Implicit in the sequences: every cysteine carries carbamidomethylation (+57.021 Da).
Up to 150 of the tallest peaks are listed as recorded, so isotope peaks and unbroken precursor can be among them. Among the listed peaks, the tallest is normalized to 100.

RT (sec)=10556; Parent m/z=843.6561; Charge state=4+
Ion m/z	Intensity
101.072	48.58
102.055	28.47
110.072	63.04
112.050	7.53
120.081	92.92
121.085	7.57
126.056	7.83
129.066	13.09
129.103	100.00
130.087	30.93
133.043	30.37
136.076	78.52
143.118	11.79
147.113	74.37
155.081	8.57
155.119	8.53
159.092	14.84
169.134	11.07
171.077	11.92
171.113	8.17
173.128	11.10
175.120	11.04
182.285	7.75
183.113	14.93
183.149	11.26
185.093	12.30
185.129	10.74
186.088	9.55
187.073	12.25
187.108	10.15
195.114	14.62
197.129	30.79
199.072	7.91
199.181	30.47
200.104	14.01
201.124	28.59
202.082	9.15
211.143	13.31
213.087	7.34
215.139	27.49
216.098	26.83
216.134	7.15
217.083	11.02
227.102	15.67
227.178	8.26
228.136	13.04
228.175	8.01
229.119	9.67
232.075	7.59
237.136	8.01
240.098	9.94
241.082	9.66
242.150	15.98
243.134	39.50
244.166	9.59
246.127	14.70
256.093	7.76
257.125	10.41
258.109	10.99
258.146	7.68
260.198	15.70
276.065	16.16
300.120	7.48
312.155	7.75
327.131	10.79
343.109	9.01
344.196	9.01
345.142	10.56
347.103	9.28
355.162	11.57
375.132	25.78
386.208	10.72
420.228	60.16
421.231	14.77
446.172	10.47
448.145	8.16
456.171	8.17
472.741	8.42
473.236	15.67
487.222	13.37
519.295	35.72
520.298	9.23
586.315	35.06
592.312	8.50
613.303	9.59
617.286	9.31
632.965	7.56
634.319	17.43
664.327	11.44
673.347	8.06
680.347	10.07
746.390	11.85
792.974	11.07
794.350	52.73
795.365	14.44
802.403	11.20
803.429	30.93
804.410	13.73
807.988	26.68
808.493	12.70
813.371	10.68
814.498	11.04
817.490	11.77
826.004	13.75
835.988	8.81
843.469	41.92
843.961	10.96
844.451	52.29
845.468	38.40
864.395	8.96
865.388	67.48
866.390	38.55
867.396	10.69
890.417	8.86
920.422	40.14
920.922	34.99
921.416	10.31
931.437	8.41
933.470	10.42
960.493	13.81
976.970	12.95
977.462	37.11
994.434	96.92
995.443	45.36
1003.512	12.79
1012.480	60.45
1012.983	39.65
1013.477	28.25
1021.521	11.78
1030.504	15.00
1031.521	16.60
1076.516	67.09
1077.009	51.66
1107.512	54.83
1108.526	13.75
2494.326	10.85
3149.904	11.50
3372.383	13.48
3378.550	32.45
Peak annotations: 147.113 is y1 +K | 260.198 is y2 +L | 420.228 is y3 +C | 519.295 is y4 +V | 634.319 is y5 +D | 794.350 is y6 +C | 865.388 is y7 +A | 994.434 is y8 +E | 1107.512 is y9 +I | 216.134 is b2 +SK | 344.196 is b4 +GA | 473.236 is b5 +E | 586.315 is b6 +I | 673.347 is b7 +S | 802.403 is b8 +E | 931.437 is b9 +E | 813.371 is b16^2+ | 920.422 is b18^2+ +VD | 976.970 is b19^2+ +L | 1012.480 is b20^2+ +A | 1076.516 is b21^2+ +Q | 129.103 is y1-H2O | 130.087 is y1-NH3 | 617.286 is y5-NH3 | 933.470 is y16-H2O^2+ | 228.136 is internal-GGL | 240.098 is internal-GAE-H2O | 258.109 is internal-GAE | 347.103 is internal-ACD | 375.132 is internal-CDV | 446.172 is internal-ACDV | 101.072 is Q immonium | 102.055 is E immonium | 110.072 is H immonium | 133.043 is C(cam) immonium | 421.231 is y3 M+1 | 520.298 is y4 M+1 | 866.390 is y7 M+1 | 867.396 is y7 M+2 | 920.922 is b18^2+ M+1 | 995.443 is y8 M+1 | 1012.983 is b20^2+ M+1 | 1013.477 is b20^2+ M+2 | 1077.009 is b21^2+ M+1
Potential peptides:
  SKGAEISEENSEGGLHVDLAQIIEACDVCLK (very high, 99%)
Modified residues: only the fixed ones
Elemental formula: C140H231N39O53S2
Calculated mass: 3370.6021 Da
Backbone bonds with an ion: 21 of 30
Organism: Homo sapiens
Precursor neutral mass: 3370.595 Da

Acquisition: The biological source of the sample is Homo sapiens. Conditions of this sample: strain: HUVEC (primary human umbilical vein endothelial cells); material: endothelial cells; treatment: interleukin 1-beta; extract: cytoplasmic fraction; method: Q Exactive, data-dependent acquisition, label-free. The digesting enzyme was trypsin. Fragmentation | HCD.